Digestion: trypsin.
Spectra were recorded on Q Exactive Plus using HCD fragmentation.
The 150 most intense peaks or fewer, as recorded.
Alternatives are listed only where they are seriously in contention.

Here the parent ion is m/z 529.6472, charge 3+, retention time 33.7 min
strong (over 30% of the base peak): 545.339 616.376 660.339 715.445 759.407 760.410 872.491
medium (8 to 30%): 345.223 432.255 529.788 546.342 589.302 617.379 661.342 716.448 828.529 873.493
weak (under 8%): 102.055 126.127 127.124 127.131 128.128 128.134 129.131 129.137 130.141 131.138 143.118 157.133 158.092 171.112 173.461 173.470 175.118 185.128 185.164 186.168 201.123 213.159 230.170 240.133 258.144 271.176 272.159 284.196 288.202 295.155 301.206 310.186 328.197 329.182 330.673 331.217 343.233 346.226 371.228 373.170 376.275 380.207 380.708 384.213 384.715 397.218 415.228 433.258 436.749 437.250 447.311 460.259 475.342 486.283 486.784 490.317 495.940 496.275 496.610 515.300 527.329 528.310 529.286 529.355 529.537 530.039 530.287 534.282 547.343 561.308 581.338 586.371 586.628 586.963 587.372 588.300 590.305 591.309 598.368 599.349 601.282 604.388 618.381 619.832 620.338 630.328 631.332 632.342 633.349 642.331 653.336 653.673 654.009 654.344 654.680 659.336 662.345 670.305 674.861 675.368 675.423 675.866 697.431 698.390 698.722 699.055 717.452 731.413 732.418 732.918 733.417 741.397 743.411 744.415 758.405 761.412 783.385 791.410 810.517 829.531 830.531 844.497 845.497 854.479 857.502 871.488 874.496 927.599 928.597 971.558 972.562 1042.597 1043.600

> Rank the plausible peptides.
(tmt)-TEEAVLVALSGLR
Chance of being right: 0.99

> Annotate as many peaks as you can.
759.407 b5, 616.376 y6, 660.339 b4, 872.491 b6, 715.445 y7, 545.339 y5, 760.410 b5 M+1, 432.255 y4, 617.379 y6 M+1, 828.529 y8, 873.493 b6 M+1, 589.302 b3, 661.342 b4 M+1, 716.448 y7 M+1, 345.223 y3, 546.342 y5 M+1, 829.531 y8 M+1, 731.413 a5, 175.118 y1, 632.342 a4, 185.164 internal-VL-CO, 761.412 b5 M+2, 433.258 y4 M+1, 590.305 b3 M+1, 213.159 internal-VL, 971.558 b7, 1042.597 b8, 874.496 b6 M+2, 230.170 whole tag, 732.418 a5 M+1, 415.228 y4-NH3, 171.112 internal-AV, 460.259 b2, 618.381 y6 M+2, 143.118 internal-AV-CO, 328.197 y3-NH3, 662.345 b4 M+2, 158.092 y1-NH3, 717.452 y7 M+2, 157.133 internal-AL-CO, 1043.600 b8 M+1, 127.131 reporter, 284.196 internal-AVL, 844.497 a6, 127.124 reporter, 598.368 y6-H2O, 271.176 y2-NH3, 633.349 a4 M+1, 128.134 reporter, 972.562 b7 M+1, 185.128 internal-AL, 258.144 internal-LSG, 126.127 reporter, 830.531 y8 M+2, 129.131 reporter, 128.128 reporter, 346.226 y3 M+1, 599.349 y6-NH3, 561.308 a3, 697.431 y7-H2O, 288.202 y2, 741.397 b5-H2O, 527.329 y5-H2O, 129.137 reporter, 329.182 internal-ALSG, 331.217 b1, 131.138 reporter, 927.599 y9, 547.343 y5 M+2, 130.141 reporter, 642.331 b4-H2O, 810.517 y8-H2O, 845.497 a6 M+1, 272.159 internal-ALS, 928.597 y9 M+1, 201.123 internal-LS, 591.309 b3 M+2, 186.168 internal-VL-CO M+1, 102.055 E immonium, 240.133 internal-LSG-H2O, 733.417 a5 M+2, 854.479 b6-H2O, 371.228 internal-VALS

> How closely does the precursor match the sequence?
The error is -2.8 ppm, given a calculated m/z of 529.6487.

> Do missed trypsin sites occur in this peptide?
The peptide contains none.